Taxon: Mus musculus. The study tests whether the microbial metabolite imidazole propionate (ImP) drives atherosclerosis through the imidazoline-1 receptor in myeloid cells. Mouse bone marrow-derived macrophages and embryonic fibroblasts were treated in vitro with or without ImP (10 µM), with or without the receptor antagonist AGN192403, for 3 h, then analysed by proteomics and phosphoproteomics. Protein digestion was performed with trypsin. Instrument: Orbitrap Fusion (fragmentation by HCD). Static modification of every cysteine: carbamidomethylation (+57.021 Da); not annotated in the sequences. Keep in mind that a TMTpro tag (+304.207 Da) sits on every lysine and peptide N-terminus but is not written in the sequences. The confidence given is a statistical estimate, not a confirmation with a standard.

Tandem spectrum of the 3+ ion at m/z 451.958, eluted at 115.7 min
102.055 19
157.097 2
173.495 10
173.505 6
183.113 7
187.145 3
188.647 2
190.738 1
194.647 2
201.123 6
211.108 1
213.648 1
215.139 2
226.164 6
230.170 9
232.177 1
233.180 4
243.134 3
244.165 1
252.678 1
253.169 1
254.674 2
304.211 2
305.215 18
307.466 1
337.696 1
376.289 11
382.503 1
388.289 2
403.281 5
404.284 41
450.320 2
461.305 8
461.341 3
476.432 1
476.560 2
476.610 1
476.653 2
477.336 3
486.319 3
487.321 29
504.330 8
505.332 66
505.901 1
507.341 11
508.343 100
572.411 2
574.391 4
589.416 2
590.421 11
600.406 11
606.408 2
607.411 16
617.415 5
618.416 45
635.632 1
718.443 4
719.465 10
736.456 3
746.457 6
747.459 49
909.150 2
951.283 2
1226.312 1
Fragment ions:
mz,ion
226.16,y1^2
508.34,y2
254.67,y2^2
607.41,y3
304.21,y3^2
736.46,y4
404.28,b1
505.33,b2
618.42,b3
747.46,b4
718.44,y4-18
487.32,b2-18
600.41,b3-18
376.29,a1
477.34,a2
590.42,a3
719.47,a4
157.10,int. VG
187.15,int. TL-28
215.14,int. TL
243.13,int. LE
102.06,E immonium
305.22,cleaved tag
Hits:
  VTLEVGK: 95%
Modifications: only the fixed ones
Chemical formula: C49[13C]14H110N10[15N]4O17
Theoretical neutral mass: 1352.8524 Da
Share of listed intensity explained: 77%
Bonds covered: 6 of 6
Protein's organism: Mus musculus
Measured neutral mass: 1352.852 Da
Order not fixed by the main ion series: none